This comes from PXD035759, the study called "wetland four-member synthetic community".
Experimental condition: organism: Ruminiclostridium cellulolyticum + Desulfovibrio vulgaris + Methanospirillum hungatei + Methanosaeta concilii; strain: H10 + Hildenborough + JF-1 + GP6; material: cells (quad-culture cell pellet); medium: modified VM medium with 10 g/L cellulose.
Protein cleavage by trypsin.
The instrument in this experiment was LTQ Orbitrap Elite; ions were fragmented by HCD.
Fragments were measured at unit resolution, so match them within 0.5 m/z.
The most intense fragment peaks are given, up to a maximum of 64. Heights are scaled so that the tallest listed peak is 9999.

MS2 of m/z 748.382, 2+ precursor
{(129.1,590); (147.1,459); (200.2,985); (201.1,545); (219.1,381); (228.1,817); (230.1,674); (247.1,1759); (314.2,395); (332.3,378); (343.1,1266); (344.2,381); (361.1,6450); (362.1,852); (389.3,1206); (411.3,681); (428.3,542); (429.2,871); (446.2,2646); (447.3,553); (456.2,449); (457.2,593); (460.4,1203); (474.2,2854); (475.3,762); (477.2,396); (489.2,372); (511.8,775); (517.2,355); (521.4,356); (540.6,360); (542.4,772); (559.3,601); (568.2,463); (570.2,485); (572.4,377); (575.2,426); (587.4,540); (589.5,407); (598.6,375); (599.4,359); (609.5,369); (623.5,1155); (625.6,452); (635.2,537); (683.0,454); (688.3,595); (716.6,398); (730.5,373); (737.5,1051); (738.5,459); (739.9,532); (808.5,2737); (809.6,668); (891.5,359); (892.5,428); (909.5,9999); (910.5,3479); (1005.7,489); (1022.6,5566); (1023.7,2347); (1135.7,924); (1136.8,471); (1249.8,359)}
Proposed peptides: {"MDNLITANYAGGKK": 0.99}
Cleavages seen: 12 of 13
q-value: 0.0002
Protein: Putative solute-binding component of ABC transporter (Ccel_1987, B8I3J2)
Residues: 239-252
Organism: Ruminiclostridium cellulolyticum
Observed mass: 1494.749 Da
Peaks accounted for: 129.1 y1-H2O, 147.1 y1, 219.1 a2, 247.1 b2, 314.2 y3-H2O, 332.3 y3, 343.1 b3-H2O, 361.1 b3, 362.1 b3 iso1, 389.3 y4, 446.2 a4 or y9-H2O^2, 456.2 b4-H2O, 457.2 b4-NH3, 460.4 y5, 474.2 b4, 475.3 b4 iso1, 559.3 a5, 587.4 b5, 623.5 y6, 625.6 y12^2, 683.0 y13^2, 688.3 b6, 737.5 y7, 738.5 y7 iso1, 808.5 y8, 809.6 y8 iso1, 891.5 y9-H2O, 892.5 y9-NH3, 909.5 y9, 910.5 y9 iso1, 1005.7 y10-NH3, 1022.6 y10, 1023.7 y10 iso1, 1135.7 y11, 1136.8 y11 iso1, 1249.8 y12